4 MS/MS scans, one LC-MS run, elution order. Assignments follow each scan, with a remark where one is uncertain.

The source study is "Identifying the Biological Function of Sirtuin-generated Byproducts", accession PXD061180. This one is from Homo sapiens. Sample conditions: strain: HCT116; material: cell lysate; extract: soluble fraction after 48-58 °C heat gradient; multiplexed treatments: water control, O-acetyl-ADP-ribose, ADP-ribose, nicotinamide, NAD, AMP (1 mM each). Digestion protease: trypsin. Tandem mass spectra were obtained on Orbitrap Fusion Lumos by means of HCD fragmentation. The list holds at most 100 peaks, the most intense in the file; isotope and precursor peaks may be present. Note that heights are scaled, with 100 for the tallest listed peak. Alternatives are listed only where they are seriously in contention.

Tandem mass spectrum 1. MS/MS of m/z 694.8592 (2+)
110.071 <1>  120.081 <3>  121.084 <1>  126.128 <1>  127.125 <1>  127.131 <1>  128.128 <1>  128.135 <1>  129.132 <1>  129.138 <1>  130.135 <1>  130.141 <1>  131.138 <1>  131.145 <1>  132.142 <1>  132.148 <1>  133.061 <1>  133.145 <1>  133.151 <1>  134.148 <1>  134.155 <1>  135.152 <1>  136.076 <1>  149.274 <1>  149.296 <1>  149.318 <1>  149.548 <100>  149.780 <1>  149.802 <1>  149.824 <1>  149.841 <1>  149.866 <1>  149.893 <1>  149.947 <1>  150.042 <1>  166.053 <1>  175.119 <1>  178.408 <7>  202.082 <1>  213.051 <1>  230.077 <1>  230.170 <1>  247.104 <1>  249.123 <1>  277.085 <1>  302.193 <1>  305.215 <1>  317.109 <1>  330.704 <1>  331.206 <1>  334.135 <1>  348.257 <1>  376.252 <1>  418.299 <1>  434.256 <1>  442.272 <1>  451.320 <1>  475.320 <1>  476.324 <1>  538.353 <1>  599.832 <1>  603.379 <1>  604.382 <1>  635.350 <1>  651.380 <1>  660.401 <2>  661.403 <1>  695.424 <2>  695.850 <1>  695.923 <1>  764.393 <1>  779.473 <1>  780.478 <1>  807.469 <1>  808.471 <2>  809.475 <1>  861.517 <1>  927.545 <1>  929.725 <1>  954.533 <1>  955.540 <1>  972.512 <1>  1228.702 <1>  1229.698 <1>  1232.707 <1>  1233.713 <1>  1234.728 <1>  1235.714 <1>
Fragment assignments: 247.104 y2 +NN, 334.135 y3 +S, 376.252 b1 +[TMTpro]-A, 475.320 b2 +V, 603.379 b3 +Q, 660.401 b4 +G, 807.469 b5 +F, 954.533 b6 +F, 230.077 y2-NH3, 317.109 y3-NH3, 348.257 a1, 779.473 a5, 120.081 imm F, 305.215 cleaved tag, 126.128 reporter ion, 127.125 reporter ion, 127.131 reporter ion, 128.128 reporter ion, 128.135 reporter ion, 129.132 reporter ion, 129.138 reporter ion, 130.135 reporter ion, 130.141 reporter ion, 131.138 reporter ion, 131.145 reporter ion, 132.142 reporter ion, 132.148 reporter ion, 133.145 reporter ion, 133.151 reporter ion, 134.148 reporter ion, 134.155 reporter ion, 135.152 reporter ion, 121.084 imm F+i, 476.324 b2+i, 604.382 b3+i, 661.403 b4+i, 780.478 a5+i
Proposed peptide: [TMTpro]-AVQGFFTSNN [0.85]
Mods: a TMTpro tag on the N-terminus; Calculated monoisotopic mass: 1387.7057 Da; Matched intensity: 21%; Protein: 26S proteasome non-ATPase regulatory subunit 3 (PSMD3, O43242); Protein positions: 116-125; Residues the ladder does not order: none

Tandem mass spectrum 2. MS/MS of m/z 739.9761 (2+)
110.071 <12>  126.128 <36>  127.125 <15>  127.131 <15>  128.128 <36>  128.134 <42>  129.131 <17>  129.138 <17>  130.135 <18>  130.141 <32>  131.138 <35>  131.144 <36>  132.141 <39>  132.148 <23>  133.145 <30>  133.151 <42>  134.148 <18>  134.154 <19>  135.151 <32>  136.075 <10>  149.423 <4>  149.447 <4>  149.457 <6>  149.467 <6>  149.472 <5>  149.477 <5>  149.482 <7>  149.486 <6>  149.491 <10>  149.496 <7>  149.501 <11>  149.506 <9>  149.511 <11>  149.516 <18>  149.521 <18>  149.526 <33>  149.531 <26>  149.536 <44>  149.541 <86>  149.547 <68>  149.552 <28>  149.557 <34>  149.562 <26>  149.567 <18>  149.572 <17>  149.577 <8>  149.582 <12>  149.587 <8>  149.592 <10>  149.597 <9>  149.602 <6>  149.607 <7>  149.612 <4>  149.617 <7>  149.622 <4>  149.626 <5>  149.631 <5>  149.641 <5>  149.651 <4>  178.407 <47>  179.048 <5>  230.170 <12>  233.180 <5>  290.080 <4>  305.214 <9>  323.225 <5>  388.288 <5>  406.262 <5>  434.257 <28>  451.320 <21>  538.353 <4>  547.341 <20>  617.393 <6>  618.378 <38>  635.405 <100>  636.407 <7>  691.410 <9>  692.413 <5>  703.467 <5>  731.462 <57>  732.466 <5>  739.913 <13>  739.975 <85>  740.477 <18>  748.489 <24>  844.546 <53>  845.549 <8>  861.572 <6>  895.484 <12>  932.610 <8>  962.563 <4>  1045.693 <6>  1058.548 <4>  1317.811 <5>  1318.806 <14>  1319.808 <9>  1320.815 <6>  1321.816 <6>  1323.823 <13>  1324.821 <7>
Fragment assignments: 451.320 y1 +K[TMTpro], 538.353 y2 +S, 635.405 y3 +P, 748.489 y4 +I, 861.572 y5 +I, 932.610 y6 +A, 1045.693 y7 +I, 434.257 b1 +[TMTpro]-E, 547.341 b2 +I, 618.378 b3 +A, 731.462 b4 +I, 844.546 b5 +I, 617.393 y3-H2O, 406.262 a1, 703.467 a4, 739.975 p^2, 305.214 cleaved tag, 126.128 reporter ion, 127.125 reporter ion, 127.131 reporter ion, 128.128 reporter ion, 128.134 reporter ion, 129.131 reporter ion, 129.138 reporter ion, 130.135 reporter ion, 130.141 reporter ion, 131.138 reporter ion, 131.144 reporter ion, 132.141 reporter ion, 132.148 reporter ion, 133.145 reporter ion, 133.151 reporter ion, 134.148 reporter ion, 134.154 reporter ion, 135.151 reporter ion, 636.407 y3+i, 732.466 b4+i, 740.477 p^2+i, 845.549 b5+i
Proposed peptide: [TMTpro]-EIAIIPSK[TMTpro] [0.99]
Mods: a TMTpro tag on the N-terminus and a TMTpro tag on K8; Calculated monoisotopic mass: 1477.9365 Da; Matched intensity: 55%; Protein: Small ribosomal subunit protein eS17 (RPS17, P08708); Protein positions: 37-44; Residues the ladder does not order: none

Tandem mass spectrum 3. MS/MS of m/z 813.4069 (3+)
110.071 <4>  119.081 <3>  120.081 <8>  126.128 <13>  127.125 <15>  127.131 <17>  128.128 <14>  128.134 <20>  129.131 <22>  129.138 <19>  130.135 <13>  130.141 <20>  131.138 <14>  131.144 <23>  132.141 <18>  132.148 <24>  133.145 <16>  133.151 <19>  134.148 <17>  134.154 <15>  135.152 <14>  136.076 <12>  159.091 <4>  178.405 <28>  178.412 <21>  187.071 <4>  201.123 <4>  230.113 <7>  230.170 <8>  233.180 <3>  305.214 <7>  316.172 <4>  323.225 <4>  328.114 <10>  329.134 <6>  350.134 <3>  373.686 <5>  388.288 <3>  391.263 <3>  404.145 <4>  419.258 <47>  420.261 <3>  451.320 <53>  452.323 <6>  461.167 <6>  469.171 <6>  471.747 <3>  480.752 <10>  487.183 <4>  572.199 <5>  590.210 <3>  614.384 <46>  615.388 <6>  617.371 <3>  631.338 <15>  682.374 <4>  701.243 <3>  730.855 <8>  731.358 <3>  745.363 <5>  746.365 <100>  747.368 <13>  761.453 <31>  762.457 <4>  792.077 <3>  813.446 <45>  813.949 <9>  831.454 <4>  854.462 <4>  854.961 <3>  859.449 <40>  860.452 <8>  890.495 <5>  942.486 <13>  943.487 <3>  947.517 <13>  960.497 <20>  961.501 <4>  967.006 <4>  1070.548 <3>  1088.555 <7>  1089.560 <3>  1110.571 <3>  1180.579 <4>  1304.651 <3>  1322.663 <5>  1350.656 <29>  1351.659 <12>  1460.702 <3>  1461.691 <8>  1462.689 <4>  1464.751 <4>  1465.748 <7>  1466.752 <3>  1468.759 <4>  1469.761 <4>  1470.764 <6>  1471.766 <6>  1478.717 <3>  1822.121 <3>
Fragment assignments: 451.320 y1 +K[TMTpro], 614.384 y2 +Y, 761.453 y3 +F, 890.495 y4 +E, 947.517 y5 +G, 1110.571 y6 +Y, 1350.656 y8 +EE[Dehydrated], 1478.717 y9 +Q, 419.258 b1 +[TMTpro]-N, 631.338 b3 +PD, 746.365 b4 +D, 859.449 b5 +I, 960.497 b6 +T, 1088.555 b7 +Q, 1460.702 y9-H2O, 1461.691 y9-NH3, 730.855 y9-H2O^2, 942.486 b6-H2O, 1070.548 b7-H2O, 391.263 a1, 831.454 a5, 187.071 internal GE, 230.113 internal TQ, 328.114 internal PDD, 350.134 internal YGE, 404.145 internal EE[Dehydrated]Y, 461.167 internal EE[Dehydrated]YG, 120.081 imm F, 136.076 imm Y, 305.214 cleaved tag, 126.128 reporter ion, 127.125 reporter ion, 127.131 reporter ion, 128.128 reporter ion, 128.134 reporter ion, 129.131 reporter ion, 129.138 reporter ion, 130.135 reporter ion, 130.141 reporter ion, 131.138 reporter ion, 131.144 reporter ion, 132.141 reporter ion, 132.148 reporter ion, 133.145 reporter ion, 133.151 reporter ion, 134.148 reporter ion, 134.154 reporter ion, 135.152 reporter ion, 420.261 b1+i, 452.323 y1+i, 615.388 y2+i, 731.358 y9-H2O^2+i, 747.368 b4+i, 762.457 y3+i, 860.452 b5+i, 943.487 b6-H2O+i, 961.501 b6+i, 1089.560 b7+i, 1351.659 y8+i, 1462.689 y9-NH3+i
Proposed peptide: [TMTpro]-NPDDITQEE[Dehydrated]YGEFYK[TMTpro] [0.50]; or [TMTpro]-NPDDITQE[Dehydrated]EYGEFYK[TMTpro] [0.40]
Protein: Heat shock protein HSP 90-beta (HSP90AB1, P08238); Protein positions: 292-306

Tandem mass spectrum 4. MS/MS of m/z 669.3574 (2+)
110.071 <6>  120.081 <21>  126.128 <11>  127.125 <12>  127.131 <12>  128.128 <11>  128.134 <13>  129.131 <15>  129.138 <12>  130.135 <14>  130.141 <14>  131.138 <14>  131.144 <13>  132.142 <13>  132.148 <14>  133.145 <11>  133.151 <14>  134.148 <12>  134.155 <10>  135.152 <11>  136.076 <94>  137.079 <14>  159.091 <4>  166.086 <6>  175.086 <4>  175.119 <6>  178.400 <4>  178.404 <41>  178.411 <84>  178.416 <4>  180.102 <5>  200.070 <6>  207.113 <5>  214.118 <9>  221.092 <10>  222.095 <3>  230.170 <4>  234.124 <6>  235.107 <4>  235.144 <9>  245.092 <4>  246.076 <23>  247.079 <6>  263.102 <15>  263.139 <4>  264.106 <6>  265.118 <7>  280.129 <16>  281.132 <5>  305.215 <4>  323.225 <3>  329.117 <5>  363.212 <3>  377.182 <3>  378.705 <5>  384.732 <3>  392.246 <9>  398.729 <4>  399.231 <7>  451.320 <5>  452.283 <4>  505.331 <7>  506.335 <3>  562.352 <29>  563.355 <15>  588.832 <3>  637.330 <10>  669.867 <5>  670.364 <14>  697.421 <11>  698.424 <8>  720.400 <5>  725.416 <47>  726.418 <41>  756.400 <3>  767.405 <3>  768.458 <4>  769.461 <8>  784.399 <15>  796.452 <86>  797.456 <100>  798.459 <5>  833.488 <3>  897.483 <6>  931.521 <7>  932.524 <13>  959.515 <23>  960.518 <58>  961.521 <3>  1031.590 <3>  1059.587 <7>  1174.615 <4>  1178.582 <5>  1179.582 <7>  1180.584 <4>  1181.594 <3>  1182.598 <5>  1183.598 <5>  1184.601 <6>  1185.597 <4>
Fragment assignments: 166.086 y1 +F, 280.129 y2 +N, 392.246 b1 +[TMTpro]-S, 505.331 b2 +L, 562.352 b3 +G, 725.416 b4 +Y, 796.452 b5 +A, 959.515 b6 +Y, 263.102 y2-NH3, 697.421 a4, 768.458 a5, 931.521 a6, 377.182 internal YVN, 120.081 imm F, 136.076 imm Y, 305.215 cleaved tag, 126.128 reporter ion, 127.125 reporter ion, 127.131 reporter ion, 128.128 reporter ion, 128.134 reporter ion, 129.131 reporter ion, 129.138 reporter ion, 130.135 reporter ion, 130.141 reporter ion, 131.138 reporter ion, 131.144 reporter ion, 132.142 reporter ion, 132.148 reporter ion, 133.145 reporter ion, 133.151 reporter ion, 134.148 reporter ion, 134.155 reporter ion, 135.152 reporter ion, 137.079 imm Y+i, 264.106 y2-NH3+i, 281.132 y2+i, 506.335 b2+i, 563.355 b3+i, 698.424 a4+i, 726.418 b4+i
Proposed peptide: [TMTpro]-SLGYAYVNF [0.99]
Mods: a TMTpro tag on the N-terminus; Calculated monoisotopic mass: 1336.6988 Da; Matched intensity: 54%; Residues the ladder does not order: none